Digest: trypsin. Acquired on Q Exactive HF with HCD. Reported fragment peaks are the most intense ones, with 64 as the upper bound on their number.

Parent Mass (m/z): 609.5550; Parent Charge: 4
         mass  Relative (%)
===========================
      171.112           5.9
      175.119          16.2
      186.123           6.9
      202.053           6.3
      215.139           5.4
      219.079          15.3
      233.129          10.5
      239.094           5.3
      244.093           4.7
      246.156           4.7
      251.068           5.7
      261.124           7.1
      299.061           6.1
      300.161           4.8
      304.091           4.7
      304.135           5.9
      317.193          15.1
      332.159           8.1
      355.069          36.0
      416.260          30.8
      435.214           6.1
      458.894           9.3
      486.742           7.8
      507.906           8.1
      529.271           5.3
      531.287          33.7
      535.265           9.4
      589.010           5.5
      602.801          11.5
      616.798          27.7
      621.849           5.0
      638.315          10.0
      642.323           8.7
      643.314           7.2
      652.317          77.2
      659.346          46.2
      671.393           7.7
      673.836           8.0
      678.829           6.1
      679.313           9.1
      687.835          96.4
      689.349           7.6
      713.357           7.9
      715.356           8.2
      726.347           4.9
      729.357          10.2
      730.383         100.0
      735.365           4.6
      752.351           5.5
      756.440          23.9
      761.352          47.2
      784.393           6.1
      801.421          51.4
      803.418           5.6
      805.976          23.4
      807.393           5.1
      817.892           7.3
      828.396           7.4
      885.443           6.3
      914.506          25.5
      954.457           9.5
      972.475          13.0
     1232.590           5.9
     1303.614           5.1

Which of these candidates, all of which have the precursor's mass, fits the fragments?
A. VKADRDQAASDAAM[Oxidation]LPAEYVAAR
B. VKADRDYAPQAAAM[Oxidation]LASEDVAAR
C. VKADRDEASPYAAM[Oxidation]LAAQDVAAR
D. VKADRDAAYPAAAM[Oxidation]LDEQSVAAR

C = VKADRDEASPYAAM[Oxidation]LAAQDVAAR.

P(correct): 0.99
Interpreted peaks: y(1) 175.119; y(2) 246.156; y(3) 317.193; y(4) 416.260; y(5) 531.287; y(6) 659.346; y(7) 730.383; y(8) 801.421; y(9) 914.506; b(8) 885.443; b(9) 972.475; b(9)^2+ 486.742; b(10)^2+ 535.265; b(11) 1232.590; b(11)^2+ 616.798; b(12)^2+ 652.317; b(12)^3+ 435.214; b(13)^2+ 687.835; b(13)^3+ 458.894; b(14)^2+ 761.352; b(14)^3+ 507.906; b(15)^2+ 817.892; y(6)-17 642.323; y(7)-17 713.357; y(8)-17 784.393; b(9)-18 954.457; b(12)-18^2+ 643.314; b(13)-18^2+ 678.829; b(14)-18^2+ 752.351; internal-VA 171.112; internal-AM[Oxidation] 219.079; internal-PY-28 233.129; internal-QD 244.093; internal-PY 261.124; internal-PYA 332.159